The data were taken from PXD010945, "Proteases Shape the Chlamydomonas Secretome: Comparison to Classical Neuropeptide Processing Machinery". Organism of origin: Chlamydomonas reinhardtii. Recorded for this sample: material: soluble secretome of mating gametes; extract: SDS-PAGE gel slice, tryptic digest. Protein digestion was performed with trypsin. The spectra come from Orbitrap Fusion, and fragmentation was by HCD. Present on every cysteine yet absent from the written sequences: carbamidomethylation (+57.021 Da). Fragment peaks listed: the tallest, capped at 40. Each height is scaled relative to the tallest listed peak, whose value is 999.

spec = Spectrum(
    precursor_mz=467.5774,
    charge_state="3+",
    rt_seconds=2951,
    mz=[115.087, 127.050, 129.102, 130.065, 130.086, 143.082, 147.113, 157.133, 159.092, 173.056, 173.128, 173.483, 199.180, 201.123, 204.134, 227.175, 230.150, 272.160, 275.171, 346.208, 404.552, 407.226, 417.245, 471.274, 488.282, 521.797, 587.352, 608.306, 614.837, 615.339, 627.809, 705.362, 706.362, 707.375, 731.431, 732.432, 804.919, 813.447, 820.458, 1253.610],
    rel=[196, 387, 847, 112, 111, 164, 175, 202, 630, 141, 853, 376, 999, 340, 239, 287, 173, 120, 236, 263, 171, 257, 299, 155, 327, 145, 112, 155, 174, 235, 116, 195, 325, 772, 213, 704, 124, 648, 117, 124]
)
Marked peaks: 147.11 [y1 +K] | 204.13 [y2 +G] | 275.17 [y3 +A] | 346.21 [y4 +A] | 417.25 [y5 +A] | 488.28 [y6 +A] | 587.35 [y7 +V] | 813.45 [y9 +PE] | 407.23 [y9++] | 471.27 [y10++ +K] | 521.80 [y11++ +T] | 614.84 [y12++ +W] | 173.06 [b2 +GD] | 627.81 [b13++] | 129.10 [y1-H2O] | 130.09 [y1-NH3] | 159.09 [immonium W] | 615.34 [y12++ M+1]
Putative peptide: GDWTKPEVAAAAGK (very strong)
Modified residues: none
Theoretical neutral mass: 1399.7096 Da
Bond coverage: 11 of 13
Measured neutral mass: 1399.710 Da